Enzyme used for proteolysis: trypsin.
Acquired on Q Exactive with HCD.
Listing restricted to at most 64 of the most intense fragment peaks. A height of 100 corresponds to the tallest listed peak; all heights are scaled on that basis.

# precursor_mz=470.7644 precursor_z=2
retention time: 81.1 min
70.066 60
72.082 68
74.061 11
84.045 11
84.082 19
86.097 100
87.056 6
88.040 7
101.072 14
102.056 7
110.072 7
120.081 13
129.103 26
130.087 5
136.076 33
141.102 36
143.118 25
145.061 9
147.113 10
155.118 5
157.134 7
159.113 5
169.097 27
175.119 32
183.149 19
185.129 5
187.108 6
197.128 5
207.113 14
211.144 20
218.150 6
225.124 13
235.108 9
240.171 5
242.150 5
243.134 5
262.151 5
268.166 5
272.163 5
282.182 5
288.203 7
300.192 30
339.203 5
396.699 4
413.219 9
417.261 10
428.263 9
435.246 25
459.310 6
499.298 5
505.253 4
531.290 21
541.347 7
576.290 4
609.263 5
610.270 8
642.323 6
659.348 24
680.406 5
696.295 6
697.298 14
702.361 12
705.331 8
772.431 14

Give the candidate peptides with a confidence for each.
APIQGLADR, confident

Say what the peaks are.
| m/z | ion |
|---|---|
| 175.12 | y1+ |
| 531.29 | y5+ |
| 659.35 | y6+ |
| 772.43 | y7+ |
| 435.25 | y8++ |
| 169.10 | b2+ |
| 282.18 | b3+ |
| 642.32 | y6-NH3+ |
| 141.10 | a2+ |
| 242.15 | internal GLA |
| 339.20 | internal PIQ |
| 70.07 | imm(P) |
| 84.05 | imm(Q-NH3) |
| 86.10 | imm(L/I) |
| 88.04 | imm(D) |
| 101.07 | imm(Q) |